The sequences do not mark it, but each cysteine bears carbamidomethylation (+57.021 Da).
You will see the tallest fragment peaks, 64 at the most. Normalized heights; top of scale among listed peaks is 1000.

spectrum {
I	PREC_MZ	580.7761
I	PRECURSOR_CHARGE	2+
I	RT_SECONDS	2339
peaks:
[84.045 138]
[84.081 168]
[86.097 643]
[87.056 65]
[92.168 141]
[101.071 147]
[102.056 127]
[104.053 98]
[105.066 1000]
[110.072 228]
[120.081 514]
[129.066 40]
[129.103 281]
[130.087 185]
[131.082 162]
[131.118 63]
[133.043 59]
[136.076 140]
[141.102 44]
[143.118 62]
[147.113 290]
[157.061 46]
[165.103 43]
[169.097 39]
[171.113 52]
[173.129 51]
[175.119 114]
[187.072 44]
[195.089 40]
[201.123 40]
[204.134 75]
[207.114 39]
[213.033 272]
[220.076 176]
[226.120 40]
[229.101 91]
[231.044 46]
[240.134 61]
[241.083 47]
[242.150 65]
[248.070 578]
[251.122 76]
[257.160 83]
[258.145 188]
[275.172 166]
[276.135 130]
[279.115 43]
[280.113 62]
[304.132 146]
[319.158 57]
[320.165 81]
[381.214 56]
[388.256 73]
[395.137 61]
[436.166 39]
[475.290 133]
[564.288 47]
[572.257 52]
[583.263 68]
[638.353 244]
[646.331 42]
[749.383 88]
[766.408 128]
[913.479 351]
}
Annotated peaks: 147.113: y1 +K | 275.172: y2 +Q | 388.256: y3 +I | 475.290: y4 +S | 638.353: y5 +Y | 766.408: y6 +Q | 913.479: y7 +F | 248.070: b2 +SC | 395.137: b3 +F | 129.103: y1-H2O | 130.087: y1-NH3 | 257.160: y2-H2O | 258.145: y2-NH3 | 749.383: y6-NH3 | 220.076: a2 | 572.257: precursor-NH3²⁺ | 173.129: internal SI-CO | 201.123: internal SI | 242.150: internal IQ | 276.135: internal FQ | 436.166: internal CFQ | 84.045: Q-NH3 immonium | 84.081: K-NH3 immonium | 86.097: L/I immonium | 101.071: Q immonium | 120.081: F immonium | 133.043: C(cam) immonium | 136.076: Y immonium
Leading candidate: SCFQYSIQK
Certainty: confident, 99%
PTMs: only the fixed ones
Molecular formula: C51H77N13O16S
Explained intensity: 58%
Backbone bonds with an ion: 7 of 8
Taxon: Mus musculus
Observed mass: 1159.538 Da
Residues whose order the peaks leave open: S1-C2

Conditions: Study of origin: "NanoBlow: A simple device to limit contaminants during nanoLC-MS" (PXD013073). Organism(s): Mus musculus. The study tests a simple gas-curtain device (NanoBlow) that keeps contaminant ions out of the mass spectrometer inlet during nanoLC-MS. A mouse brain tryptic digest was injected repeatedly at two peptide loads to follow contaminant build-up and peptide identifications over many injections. Recorded for this sample: material: brain tryptic digest; dose: 100 ng peptide injected. The peptides result from digestion with trypsin. Instrument = Q Exactive; fragmentation = HCD.